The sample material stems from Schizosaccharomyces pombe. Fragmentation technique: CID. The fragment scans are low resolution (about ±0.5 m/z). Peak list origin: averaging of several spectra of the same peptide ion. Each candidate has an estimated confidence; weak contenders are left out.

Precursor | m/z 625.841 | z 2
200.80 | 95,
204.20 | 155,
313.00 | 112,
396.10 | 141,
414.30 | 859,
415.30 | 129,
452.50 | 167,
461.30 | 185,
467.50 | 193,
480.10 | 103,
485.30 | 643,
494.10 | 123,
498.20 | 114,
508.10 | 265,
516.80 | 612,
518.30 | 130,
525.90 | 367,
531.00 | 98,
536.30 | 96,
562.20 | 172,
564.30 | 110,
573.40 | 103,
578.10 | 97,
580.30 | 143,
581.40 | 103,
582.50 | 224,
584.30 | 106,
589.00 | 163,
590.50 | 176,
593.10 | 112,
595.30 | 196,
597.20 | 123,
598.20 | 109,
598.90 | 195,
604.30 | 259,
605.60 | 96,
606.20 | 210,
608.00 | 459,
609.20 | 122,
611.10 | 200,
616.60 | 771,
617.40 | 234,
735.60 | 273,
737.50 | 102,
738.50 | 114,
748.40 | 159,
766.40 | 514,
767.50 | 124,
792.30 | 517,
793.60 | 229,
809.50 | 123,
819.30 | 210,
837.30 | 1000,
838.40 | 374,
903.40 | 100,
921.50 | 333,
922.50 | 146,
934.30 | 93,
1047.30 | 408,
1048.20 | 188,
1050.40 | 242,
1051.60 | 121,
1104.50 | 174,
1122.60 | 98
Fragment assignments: {"204.20": "y2 +GK", "414.30": "y4 +PI", "485.30": "y5 +A", "735.60": "y7 +LH", "792.30": "y8 +G", "921.50": "y9 +E", "461.30": "y9++", "1050.40": "y10 +E", "525.90": "y10++", "582.50": "y11++ +L", "766.40": "b7", "837.30": "b8 +A", "934.30": "b9 +P", "1047.30": "b10 +I", "1104.50": "b11 +G", "498.20": "b5-H2O", "748.40": "b7-H2O", "819.30": "b8-H2O", "616.60": "prec-H2O++", "415.30": "y4 isotope", "767.50": "b7 isotope", "838.40": "b8 isotope", "922.50": "y9 isotope", "1048.20": "b10 isotope", "1051.60": "y10 isotope"}
Likeliest peptide: SLEEGLHAPIGK 0.99
Elemental formula: C55H91N15O18
Explained intensity: 57%
Bond coverage: 10 of 11
Protein match: Vacuolar arginine/histidine antiporter stm1 (stm1, Q10482)